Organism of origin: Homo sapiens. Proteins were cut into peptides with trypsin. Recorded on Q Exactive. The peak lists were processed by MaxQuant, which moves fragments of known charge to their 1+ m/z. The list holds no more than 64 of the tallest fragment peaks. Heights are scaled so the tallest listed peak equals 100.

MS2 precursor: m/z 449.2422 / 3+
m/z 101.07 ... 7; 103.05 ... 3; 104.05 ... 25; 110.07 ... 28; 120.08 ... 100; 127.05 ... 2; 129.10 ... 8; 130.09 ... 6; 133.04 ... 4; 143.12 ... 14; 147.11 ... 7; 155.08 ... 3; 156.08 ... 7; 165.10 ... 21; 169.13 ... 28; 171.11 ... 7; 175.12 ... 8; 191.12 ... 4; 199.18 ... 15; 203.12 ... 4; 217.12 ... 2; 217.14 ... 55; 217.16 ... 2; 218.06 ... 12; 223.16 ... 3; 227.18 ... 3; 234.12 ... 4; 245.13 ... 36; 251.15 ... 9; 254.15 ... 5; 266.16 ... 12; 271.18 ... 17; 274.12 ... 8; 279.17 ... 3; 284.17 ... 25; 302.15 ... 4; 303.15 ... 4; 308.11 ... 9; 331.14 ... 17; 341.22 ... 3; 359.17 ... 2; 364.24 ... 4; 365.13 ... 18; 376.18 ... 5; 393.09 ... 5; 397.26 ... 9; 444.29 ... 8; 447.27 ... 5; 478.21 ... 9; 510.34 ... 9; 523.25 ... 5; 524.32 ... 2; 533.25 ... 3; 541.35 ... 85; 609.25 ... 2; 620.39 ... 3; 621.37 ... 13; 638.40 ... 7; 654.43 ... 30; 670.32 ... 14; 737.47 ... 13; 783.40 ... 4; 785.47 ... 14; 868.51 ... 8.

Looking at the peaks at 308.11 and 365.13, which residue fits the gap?
Observed difference: 57.02. Matching residue: glycine (G). Residue mass: 57.02.

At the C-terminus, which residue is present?
Lysine [K].

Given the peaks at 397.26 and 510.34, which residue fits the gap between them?
The spacing of 113.08 matches leucine or isoleucine (L/I), whose residue mass is 113.08.

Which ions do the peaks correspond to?
147.11 (y1), 284.17 (y2), 397.26 (y3), 510.34 (y4), 638.40 (y5), 737.47 (y6), 868.51 (y7), 308.11 (b2), 365.13 (b3), 478.21 (b4), 609.25 (b5), 129.10 (y1-H2O), 130.09 (y1-NH3), 266.16 (y2-H2O), 621.37 (y5-NH3), 302.15 (int. GLM), 331.14 (int. C[+57.0215]GL), 341.22 (int. VQL), 364.24 (int. LLH), 101.07 (imm Q), 104.05 (imm M), 110.07 (imm H), 120.08 (imm F), 133.04 (imm C(cam))

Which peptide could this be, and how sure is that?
{"FC[+57.0215]GLMVQLLHK": "99%"}

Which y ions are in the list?
y1, y2, y3, y4, y5, y6 and y7.